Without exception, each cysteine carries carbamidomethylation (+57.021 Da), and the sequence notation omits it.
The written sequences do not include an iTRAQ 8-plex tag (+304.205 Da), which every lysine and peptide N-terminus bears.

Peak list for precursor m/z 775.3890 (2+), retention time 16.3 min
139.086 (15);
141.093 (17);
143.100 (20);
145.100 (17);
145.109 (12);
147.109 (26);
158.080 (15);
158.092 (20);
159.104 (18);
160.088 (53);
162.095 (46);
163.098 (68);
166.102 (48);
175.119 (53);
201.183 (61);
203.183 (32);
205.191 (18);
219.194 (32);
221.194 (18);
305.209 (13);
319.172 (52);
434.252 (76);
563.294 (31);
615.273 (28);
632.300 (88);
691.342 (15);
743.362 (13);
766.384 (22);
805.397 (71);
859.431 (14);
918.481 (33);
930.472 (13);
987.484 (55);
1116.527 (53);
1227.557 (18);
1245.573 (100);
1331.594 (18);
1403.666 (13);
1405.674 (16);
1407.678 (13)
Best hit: EEGANIPSQ[Deamidated]SGR
ID confidence: 95%
Modified residues: deamidation on Q9; Bonds covered: 8 of 11; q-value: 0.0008; Taxon: Microcystis aeruginosa; Precursor neutral mass: 1548.763 Da; Order taken from the database: P7-Q9, S10-G11
Annotation:
139.086 (15) <none>;
141.093 (17) <none>;
143.100 (20) <none>;
145.100 (17) <none>;
145.109 (12) <none>;
147.109 (26) <none>;
158.080 (15) <none>;
158.092 (20) <y1-NH3>;
159.104 (18) <none>;
160.088 (53) <none>;
162.095 (46) <none>;
163.098 (68) <none>;
166.102 (48) <none>;
175.119 (53) <y1>;
201.183 (61) <none>;
203.183 (32) <none>;
205.191 (18) <none>;
219.194 (32) <none>;
221.194 (18) <none>;
305.209 (13) <none>;
319.172 (52) <y3>;
434.252 (76) <b1>;
563.294 (31) <b2>;
615.273 (28) <y6-NH3>;
632.300 (88) <y6>;
691.342 (15) <none>;
743.362 (13) <none>;
766.384 (22) <parent-H2O(2+)>;
805.397 (71) <b5>;
859.431 (14) <y8>;
918.481 (33) <b6>;
930.472 (13) <y9>;
987.484 (55) <y10>;
1116.527 (53) <y11>;
1227.557 (18) <none>;
1245.573 (100) <none>;
1331.594 (18) <none>;
1403.666 (13) <none>;
1405.674 (16) <none>;
1407.678 (13) <none>

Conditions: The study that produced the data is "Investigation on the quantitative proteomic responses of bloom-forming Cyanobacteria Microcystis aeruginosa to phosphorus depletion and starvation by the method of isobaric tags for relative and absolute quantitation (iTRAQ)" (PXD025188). Species sampled: Microcystis aeruginosa. Recorded for this sample: strain: FACHB-905; material: cells; medium: BG-11 with varied phosphorus; time: 7 days; mixed conditions: phosphorus 5.4 mg/L (2 replicates), 0.054 mg/L (3 replicates), 0 mg/L (3 replicates); fraction: SCX fraction 5. Peptides were generated by digestion with trypsin. Peptides were fragmented with HCD and the spectra were recorded on Q Exactive HF.